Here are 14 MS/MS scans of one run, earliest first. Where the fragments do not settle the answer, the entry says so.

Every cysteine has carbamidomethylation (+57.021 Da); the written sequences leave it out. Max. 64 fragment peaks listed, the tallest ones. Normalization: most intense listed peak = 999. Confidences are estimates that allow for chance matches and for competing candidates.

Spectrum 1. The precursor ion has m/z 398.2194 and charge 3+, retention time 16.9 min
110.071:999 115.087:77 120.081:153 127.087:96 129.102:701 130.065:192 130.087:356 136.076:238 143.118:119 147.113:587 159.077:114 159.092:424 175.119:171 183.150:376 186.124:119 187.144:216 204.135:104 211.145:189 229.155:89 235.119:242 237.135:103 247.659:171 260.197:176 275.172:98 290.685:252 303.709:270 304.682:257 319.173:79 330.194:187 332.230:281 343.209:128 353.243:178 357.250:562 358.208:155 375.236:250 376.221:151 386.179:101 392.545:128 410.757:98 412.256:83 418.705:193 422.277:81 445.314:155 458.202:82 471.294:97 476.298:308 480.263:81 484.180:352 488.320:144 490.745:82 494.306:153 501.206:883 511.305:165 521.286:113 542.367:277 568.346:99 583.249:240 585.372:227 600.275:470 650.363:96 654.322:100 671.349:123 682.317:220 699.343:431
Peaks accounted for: 147.113 (y1 +K), 260.197 (y2 +L), 357.250 (y3 +P), 494.306 (y4 +H), 247.659 (y4 2+), 386.179 (b3 +(carb)-RGE), 501.206 (b4 +D), 600.275 (b5 +V), 699.343 (b6 +V), 418.705 (b7 2+ +H), 129.102 (y1-H2O), 130.087 (y1-NH3), 476.298 (y4-H2O), 484.180 (b4-NH3), 583.249 (b5-NH3), 682.317 (b6-NH3), 671.349 (a6), 392.545 (parent-NH3 3+), 183.150 (internal-PL-CO), 211.145 (internal-PL), 235.119 (internal-HP), 237.135 (internal-VH), 110.071 (immonium H)
Putative IDs: {"(carb)-RGEDVVHPLK": "moderate, 75%", "none of these": "very weak, 25%"}

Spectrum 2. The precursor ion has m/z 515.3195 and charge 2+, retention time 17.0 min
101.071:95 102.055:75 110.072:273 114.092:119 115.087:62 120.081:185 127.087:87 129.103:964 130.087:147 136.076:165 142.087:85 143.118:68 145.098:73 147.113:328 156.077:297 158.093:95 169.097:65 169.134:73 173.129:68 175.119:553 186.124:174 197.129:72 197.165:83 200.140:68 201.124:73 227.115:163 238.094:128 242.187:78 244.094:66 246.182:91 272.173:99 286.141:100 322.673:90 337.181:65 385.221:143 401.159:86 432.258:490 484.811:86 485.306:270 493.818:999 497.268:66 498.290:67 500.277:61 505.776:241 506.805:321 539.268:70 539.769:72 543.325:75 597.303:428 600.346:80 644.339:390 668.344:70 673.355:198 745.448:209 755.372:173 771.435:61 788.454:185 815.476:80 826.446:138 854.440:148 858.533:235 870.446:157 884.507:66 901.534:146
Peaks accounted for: 147.113 (y1 +K), 246.182 (y2 +V), 788.454 (y6), 901.534 (y7 +L), 242.187 (b2 +KL), 500.277 (b4 +EE), 129.103 (y1-H2O), 130.087 (y1-NH3), 771.435 (y6-NH3), 884.507 (y7-NH3), 506.805 (parent-NH3 2+), 102.055 (immonium E)
Putative IDs: {"KLEELK(carb)VK": "weak, 40%", "none of these": "weak, 60%"}

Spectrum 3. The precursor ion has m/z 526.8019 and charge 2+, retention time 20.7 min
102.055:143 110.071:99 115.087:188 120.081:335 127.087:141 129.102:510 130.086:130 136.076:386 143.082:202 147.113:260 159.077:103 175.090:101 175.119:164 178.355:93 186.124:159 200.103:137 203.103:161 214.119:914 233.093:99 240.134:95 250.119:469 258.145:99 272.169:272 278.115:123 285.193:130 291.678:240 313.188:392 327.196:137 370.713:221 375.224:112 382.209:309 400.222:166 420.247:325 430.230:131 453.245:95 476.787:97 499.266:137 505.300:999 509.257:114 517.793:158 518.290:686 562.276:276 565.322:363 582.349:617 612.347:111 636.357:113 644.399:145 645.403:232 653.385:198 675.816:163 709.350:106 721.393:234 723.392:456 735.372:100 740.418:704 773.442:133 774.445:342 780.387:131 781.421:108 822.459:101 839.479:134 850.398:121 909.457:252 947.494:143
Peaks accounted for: 175.119 (y1 +R), 272.169 (y2 +P), 582.349 (y5 +PGR), 291.678 (y5 2+), 653.385 (y6 +A), 327.196 (y6 2+), 740.418 (y7 +S), 370.713 (y7 2+), 839.479 (y8 +V), 420.247 (y8 2+), 476.787 (y9 2+ +L), 214.119 (b2 +(carb)-GL), 313.188 (b3 +V), 400.222 (b4 +S), 565.322 (y5-NH3), 636.357 (y6-NH3), 723.392 (y7-NH3), 822.459 (y8-NH3), 382.209 (b4-H2O), 453.245 (b5-H2O), 186.124 (a2), 285.193 (a3), 517.793 (parent-H2O 2+), 518.290 (parent-NH3 2+), 159.077 (internal-SA), 240.134 (internal-VSA-H2O), 258.145 (internal-VSA)
Putative IDs: {"(carb)-GLVSAPGRPR": "strong, 90%"}

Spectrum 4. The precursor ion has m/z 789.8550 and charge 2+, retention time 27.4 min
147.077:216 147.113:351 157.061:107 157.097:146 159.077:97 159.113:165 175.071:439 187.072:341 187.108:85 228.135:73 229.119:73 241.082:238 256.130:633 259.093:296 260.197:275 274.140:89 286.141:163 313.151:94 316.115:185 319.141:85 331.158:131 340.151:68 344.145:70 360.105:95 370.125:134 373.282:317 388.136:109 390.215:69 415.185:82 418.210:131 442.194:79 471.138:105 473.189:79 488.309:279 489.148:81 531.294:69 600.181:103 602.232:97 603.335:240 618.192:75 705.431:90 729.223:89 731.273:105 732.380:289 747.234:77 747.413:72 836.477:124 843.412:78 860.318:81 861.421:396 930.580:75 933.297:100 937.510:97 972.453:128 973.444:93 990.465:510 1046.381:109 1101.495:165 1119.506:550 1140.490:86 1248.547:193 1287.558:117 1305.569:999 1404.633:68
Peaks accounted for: 147.113 (y1 +K), 260.197 (y2 +I), 373.282 (y3 +L), 488.309 (y4 +D), 603.335 (y5 +D), 732.380 (y6 +E), 861.421 (y7 +E), 990.465 (y8 +E), 1119.506 (y9 +E), 1248.547 (y10 +E), 1305.569 (y11 +G), 1404.633 (y12 +V), 175.071 (b2 +SS), 274.140 (b3 +V), 331.158 (b4 +G), 843.412 (y7-H2O), 972.453 (y8-H2O), 973.444 (y8-NH3), 1101.495 (y9-H2O), 1287.558 (y11-H2O), 157.061 (b2-H2O), 256.130 (b3-H2O), 313.151 (b4-H2O), 442.194 (b5-H2O), 147.077 (a2), 157.097 (internal-VG), 159.077 (internal-GE-CO), 159.113 (internal-SV-CO), 187.072 (internal-GE), 187.108 (internal-SV), 229.119 (internal-DL), 241.082 (internal-EE-H2O), 259.093 (internal-EE), 286.141 (internal-VGE), 316.115 (internal-GEE), 344.145 (internal-DDL), 360.105 (internal-EDD), 370.125 (internal-EEE-H2O), 388.136 (internal-EEE), 415.185 (internal-VGEE), 473.189 (internal-EDDL), 489.148 (internal-EEDD)
Putative IDs: {"SSVGEEEEEDDLIK": "very strong, 99%"}

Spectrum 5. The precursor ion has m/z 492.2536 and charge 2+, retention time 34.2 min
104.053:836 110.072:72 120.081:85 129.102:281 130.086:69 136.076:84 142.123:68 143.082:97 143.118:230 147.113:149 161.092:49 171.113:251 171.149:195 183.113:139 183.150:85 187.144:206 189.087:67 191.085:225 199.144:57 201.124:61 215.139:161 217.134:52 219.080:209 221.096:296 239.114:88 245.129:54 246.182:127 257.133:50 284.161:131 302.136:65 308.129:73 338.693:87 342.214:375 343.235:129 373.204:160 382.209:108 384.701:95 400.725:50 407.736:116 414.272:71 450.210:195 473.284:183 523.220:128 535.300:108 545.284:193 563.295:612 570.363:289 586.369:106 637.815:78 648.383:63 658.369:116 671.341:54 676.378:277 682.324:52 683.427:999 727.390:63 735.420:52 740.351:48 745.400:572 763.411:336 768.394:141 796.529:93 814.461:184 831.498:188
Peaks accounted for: 221.096 (y2 +MA), 308.129 (y3 +S), 745.400 (y8), 239.114 (b2 +HT), 450.210 (b5 +GPG), 563.295 (b6 +I), 676.378 (b7 +L), 338.693 (b7 2+), 763.411 (b8 +S), 382.209 (b8 2+), 545.284 (b6-H2O), 658.369 (b7-H2O), 373.204 (b8-H2O 2+), 535.300 (a6), 648.383 (a7), 735.420 (a8), 104.053 (immonium M), 110.072 (immonium H)
Putative IDs: {"HTGPGILSMA": "strong, 90%"}

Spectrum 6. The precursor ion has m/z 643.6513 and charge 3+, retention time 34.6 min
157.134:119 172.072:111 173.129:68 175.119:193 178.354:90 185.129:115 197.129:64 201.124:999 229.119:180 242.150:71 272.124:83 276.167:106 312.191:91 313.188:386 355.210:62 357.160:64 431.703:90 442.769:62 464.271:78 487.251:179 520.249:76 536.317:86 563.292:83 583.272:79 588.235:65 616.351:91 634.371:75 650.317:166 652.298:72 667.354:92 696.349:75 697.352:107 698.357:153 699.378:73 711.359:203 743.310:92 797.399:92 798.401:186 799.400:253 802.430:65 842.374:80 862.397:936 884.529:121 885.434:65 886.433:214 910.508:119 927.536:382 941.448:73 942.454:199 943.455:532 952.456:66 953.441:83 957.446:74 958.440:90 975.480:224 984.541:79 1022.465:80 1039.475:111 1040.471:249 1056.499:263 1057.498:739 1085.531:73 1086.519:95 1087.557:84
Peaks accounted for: 175.119 (y1 +R), 616.351 (y5), 927.536 (y8 +PTL), 464.271 (y8 2+), 1087.557 (y9 +C), 583.272 (b5), 743.310 (b6 +C), 842.374 (b7 +V), 910.508 (y8-NH3)
Putative IDs: {"QEEPVCVCPTLK(carb)QAAR": "weak, 40%", "none of these": "weak, 60%"}

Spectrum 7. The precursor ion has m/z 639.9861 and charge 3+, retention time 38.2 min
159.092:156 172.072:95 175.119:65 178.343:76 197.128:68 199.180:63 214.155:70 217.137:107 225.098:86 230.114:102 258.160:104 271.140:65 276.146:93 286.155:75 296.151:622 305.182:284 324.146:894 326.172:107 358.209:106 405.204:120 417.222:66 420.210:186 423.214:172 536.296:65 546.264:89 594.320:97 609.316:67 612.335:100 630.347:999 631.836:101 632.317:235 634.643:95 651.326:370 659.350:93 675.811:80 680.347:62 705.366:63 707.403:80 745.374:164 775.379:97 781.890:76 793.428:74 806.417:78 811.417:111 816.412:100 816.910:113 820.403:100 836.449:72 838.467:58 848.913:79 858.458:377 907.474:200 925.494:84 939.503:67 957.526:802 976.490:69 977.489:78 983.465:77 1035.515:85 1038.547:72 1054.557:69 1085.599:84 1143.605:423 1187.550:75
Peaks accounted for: 358.209 (y4), 609.316 (y6 +HN), 680.347 (y7 +A), 793.428 (y8 +L), 172.072 (b1 +(carb)-Q), 271.140 (b2 +V), 820.403 (b14-H2O 2+), 848.913 (b15-H2O 2+)
Putative IDs: {"(carb)-QVVHVDCIMLAHNPGGK": "weak, 40%", "none of these": "weak, 60%"}

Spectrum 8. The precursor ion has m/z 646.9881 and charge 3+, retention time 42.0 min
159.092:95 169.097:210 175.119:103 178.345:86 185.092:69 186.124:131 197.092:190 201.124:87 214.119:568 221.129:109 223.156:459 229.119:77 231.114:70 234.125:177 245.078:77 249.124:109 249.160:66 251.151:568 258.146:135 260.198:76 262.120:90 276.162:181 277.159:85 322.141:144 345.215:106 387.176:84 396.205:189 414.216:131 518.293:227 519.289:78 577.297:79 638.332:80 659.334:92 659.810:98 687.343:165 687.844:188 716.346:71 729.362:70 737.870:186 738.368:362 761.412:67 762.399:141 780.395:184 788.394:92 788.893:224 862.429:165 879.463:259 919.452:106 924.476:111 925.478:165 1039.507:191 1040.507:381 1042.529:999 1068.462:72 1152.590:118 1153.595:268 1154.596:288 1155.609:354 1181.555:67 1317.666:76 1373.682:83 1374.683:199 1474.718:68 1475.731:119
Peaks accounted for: 345.215 (y3 +PTK), 245.078 (b2 +DE), 1068.462 (b9), 1181.555 (b10 +L), 659.810 (b11 2+ +H), 716.346 (b12 2+ +L)
Putative IDs: {"DELHETVEDLHLYPTK": "very weak, 35%", "none of these": "moderate, 65%"}

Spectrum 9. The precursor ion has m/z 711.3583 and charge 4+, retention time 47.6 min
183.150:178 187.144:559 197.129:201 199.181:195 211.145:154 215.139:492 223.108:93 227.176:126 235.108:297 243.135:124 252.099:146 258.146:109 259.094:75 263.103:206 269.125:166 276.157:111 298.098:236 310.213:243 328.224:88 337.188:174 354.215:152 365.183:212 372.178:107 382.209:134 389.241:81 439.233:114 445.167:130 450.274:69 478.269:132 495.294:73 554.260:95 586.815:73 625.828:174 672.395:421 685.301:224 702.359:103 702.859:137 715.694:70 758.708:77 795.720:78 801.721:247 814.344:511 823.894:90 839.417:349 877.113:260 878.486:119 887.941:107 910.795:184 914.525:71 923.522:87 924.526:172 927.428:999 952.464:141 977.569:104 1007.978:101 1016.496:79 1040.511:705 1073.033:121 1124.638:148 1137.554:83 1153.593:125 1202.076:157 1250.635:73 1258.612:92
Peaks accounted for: no ion series assigned
Putative IDs: unidentified

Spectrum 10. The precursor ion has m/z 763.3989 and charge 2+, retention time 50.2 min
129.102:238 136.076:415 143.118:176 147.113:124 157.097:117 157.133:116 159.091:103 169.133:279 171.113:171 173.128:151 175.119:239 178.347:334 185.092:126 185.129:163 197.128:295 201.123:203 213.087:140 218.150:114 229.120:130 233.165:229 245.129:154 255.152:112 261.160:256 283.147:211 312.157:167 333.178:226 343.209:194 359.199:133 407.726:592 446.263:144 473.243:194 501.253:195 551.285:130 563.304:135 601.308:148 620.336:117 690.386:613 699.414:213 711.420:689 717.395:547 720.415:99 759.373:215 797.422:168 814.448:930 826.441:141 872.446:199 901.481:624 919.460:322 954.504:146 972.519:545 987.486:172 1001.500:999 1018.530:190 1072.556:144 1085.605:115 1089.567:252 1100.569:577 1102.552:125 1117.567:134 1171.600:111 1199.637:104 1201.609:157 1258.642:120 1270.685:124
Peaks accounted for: 175.119 (y1 +R), 343.209 (y3 +PA), 711.420 (y7), 826.441 (y8 +D), 954.504 (y9 +Q), 1117.567 (y10 +Y), 261.160 (b2 +LF), 233.165 (a2), 136.076 (immonium Y)
Putative IDs: {"LFFYQDPGTIPAR isolated at M+1": "strong, 95%"}

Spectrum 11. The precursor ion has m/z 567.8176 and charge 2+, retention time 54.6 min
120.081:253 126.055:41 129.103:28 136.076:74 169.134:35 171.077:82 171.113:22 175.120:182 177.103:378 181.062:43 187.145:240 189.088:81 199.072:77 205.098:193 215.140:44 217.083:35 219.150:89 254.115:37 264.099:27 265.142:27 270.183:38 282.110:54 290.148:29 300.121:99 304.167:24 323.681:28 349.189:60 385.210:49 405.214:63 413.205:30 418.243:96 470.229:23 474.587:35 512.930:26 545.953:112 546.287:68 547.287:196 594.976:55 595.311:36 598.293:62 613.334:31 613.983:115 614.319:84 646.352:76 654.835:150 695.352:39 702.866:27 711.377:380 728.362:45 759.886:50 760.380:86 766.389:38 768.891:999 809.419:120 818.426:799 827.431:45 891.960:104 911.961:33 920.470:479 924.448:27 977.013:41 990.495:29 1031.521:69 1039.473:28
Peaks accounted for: 175.120 (y1 +R), 695.352 (y7), 766.389 (y8 +A), 270.183 (b2 +(carb)-LI), 129.103 (a1), 136.076 (immonium Y)
Putative IDs: {"(carb)-LIVAGASAYAR": "very weak, 25%", "none of these": "moderate, 75%"}

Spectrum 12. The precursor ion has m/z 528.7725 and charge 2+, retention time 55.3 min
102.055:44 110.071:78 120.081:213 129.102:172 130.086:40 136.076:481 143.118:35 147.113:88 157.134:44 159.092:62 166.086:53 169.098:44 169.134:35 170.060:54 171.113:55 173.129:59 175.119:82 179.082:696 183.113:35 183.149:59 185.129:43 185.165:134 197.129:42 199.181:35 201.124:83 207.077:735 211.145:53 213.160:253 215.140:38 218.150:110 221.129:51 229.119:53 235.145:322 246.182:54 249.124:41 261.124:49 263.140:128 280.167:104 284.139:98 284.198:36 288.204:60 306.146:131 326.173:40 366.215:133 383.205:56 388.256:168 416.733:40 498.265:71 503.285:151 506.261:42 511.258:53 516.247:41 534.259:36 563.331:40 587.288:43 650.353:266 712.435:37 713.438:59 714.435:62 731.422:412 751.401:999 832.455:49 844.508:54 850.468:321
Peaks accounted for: 147.113 (y1 +K), 218.150 (y2 +A), 388.256 (y4 +GL), 503.285 (y5 +D), 650.353 (y6 +F), 751.401 (y7 +T), 850.468 (y8 +V), 207.077 (b1 +(carb)-Y), 306.146 (b2 +V), 129.102 (y1-H2O), 130.086 (y1-NH3), 201.124 (y2-NH3), 832.455 (y8-H2O), 416.733 (y8-H2O 2+), 179.082 (a1), 143.118 (internal-GL-CO), 157.134 (internal-LA-CO), 171.113 (internal-GL), 185.129 (internal-LA), 221.129 (internal-TF-CO), 249.124 (internal-TF), 120.081 (immonium F), 136.076 (immonium Y)
Putative IDs: {"(carb)-YVTFDGLAK": "strong, 90%"}

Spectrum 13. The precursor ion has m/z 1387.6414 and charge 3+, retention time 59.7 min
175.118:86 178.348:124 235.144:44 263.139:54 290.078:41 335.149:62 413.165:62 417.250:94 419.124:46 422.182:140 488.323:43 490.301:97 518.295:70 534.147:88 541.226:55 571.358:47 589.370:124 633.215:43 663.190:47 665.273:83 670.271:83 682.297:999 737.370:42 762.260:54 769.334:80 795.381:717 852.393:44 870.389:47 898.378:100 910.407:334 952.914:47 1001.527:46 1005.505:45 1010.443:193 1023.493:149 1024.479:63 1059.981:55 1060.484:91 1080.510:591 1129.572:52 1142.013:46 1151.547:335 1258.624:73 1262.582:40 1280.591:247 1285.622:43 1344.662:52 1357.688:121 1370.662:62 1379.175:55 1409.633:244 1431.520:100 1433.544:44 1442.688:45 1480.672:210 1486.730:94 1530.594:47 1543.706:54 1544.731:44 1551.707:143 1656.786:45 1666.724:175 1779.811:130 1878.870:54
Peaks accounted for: 175.118 (y1 +R), 335.149 (y2 +C), 422.182 (y3 +S), 682.297 (y5 +PY), 795.381 (y6 +L), 910.407 (y7 +D), 1023.493 (y8 +L), 1080.510 (y9 +G), 1151.547 (y10 +A), 1280.591 (y11 +E), 1409.633 (y12 +E), 1480.672 (y13 +A), 1551.707 (y14 +A), 1666.724 (y15 +D), 1779.811 (y16 +L), 1878.870 (y17 +V), 488.323 (b4), 589.370 (b5 +T), 1001.527 (b9), 1129.572 (b10 +Q), 1258.624 (b11 +E), 1357.688 (b12 +V), 1486.730 (b13 +E), 1010.443 (b17 2+), 1059.981 (b18 2+ +V), 665.273 (y5-NH3), 1262.582 (y11-H2O), 571.358 (b5-H2O), 235.144 (internal-VY-CO), 263.139 (internal-VY), 290.078 (internal-EC), 413.165 (internal-PEGE), 419.124 (internal-ECE), 490.301 (internal-KFIT), 534.147 (internal-CEED), 541.226 (internal-PEGEQ), 1060.484 (b18 2+ iso1)
Putative IDs: {"VKFITPEGEQEVECEEDVYVLDAAEEAGLDLPYSCR isolated at M+1": "very strong, 99%"}

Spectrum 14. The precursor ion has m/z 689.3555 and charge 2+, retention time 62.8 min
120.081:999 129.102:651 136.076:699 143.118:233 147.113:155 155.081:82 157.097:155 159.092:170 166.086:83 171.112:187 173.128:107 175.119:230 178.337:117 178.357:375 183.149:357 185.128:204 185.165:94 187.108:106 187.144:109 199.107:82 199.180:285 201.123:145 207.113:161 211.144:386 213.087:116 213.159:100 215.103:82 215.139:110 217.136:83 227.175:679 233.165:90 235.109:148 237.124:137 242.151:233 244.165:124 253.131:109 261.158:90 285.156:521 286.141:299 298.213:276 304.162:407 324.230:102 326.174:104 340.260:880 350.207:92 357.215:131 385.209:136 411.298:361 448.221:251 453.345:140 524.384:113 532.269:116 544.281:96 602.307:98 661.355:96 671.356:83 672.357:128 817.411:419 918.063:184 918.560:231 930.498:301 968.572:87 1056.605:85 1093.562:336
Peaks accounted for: 175.119 (y1 +R), 304.162 (y2 +E), 532.269 (y4 +ID), 817.411 (y7 +EGV), 930.498 (y8 +L), 1093.562 (y9 +Y), 157.097 (b1 +(carb)-L), 285.156 (b2 +Q), 448.221 (b3 +Y), 602.307 (y10-H2O 2+), 544.281 (b4-NH3), 129.102 (a1), 286.141 (internal-EGV), 385.209 (internal-GVID), 136.076 (immonium Y)
Putative IDs: {"(carb)-LQYLEGVIDER": "strong, 85%", "none of these": "very weak, 15%"}

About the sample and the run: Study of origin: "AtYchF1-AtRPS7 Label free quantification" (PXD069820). Sample origin: Arabidopsis thaliana. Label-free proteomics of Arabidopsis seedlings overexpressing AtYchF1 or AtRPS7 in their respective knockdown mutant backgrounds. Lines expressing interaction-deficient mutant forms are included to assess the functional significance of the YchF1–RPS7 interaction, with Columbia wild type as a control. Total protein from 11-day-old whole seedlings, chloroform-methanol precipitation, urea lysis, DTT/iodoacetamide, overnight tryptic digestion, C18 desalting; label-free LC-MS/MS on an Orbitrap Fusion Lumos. Recorded for this sample: material: whole seedlings; time: 11 days old. The peptides result from digestion with trypsin. Measured on Orbitrap Fusion Lumos (HCD).